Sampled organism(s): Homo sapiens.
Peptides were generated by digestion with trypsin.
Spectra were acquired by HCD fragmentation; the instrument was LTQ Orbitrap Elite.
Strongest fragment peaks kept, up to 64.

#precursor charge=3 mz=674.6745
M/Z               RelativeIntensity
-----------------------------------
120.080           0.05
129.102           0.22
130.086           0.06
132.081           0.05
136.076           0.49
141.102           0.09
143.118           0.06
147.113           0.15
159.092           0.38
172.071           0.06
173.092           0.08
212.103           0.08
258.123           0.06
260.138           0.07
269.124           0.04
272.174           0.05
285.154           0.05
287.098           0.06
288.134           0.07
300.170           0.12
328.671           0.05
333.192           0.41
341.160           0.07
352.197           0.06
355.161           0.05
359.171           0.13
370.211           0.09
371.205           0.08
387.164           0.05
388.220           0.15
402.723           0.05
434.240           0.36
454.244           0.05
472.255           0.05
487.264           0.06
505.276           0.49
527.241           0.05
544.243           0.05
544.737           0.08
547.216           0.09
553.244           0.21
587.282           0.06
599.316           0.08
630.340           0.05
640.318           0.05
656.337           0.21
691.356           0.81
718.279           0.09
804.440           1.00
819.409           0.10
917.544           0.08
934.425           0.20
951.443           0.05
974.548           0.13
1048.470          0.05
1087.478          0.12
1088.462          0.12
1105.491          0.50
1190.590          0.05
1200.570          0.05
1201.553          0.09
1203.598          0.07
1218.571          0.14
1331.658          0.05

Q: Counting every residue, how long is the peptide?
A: A total of 18 residues.

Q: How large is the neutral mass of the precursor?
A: Mass (neutral) 2021.002 Da, computed as (m/z − 1.00728) × 3.

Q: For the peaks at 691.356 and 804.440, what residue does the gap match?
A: Subtraction gives 113.084, which matches the residue mass of leucine or isoleucine (L/I) (113.084).

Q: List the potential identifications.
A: KASTPNGYDNGIIWATWK [99%]

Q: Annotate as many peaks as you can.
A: y6 = 804.440; y5 = 691.356; b11 = 1105.491; imm. Y = 136.076; y4 = 505.276; y2 = 333.192; imm. W = 159.092; y3 = 434.240; y1-H2O = 129.102; b7 = 656.337; b11^2+ = 553.244; b9 = 934.425; b4 = 388.220; y1 = 147.113; b12 = 1218.571; internal-WAT = 359.171; y8 = 974.548; b11-NH3 = 1088.462; b11-H2O = 1087.478; internal-IW = 300.170; b12-NH3 = 1201.553; b4-H2O = 370.211; internal-PNGYD = 547.216; internal-IWA = 371.205; b6 = 599.316; internal-PN = 212.103; b11-NH3^2+ = 544.737; internal-AT = 173.092; internal-WAT-H2O = 341.160; internal-TW-CO = 260.138; internal-TW = 288.134; internal-NG = 172.071; internal-DNG = 287.098; y4-H2O = 487.264; y1-NH3 = 130.086; internal-WA = 258.123; b11-H2O^2+ = 544.243; internal-IW-CO = 272.174; b13 = 1331.658; internal-IWAT = 472.255; internal-NGI = 285.154; b10 = 1048.470; b12-H2O = 1200.570; y6^2+ = 402.723; b7^2+ = 328.671; internal-PNG = 269.124

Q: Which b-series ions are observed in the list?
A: b4, b6, b7, b9, b10, b11, b12 and b13.

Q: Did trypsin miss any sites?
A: The count is 1, after K1.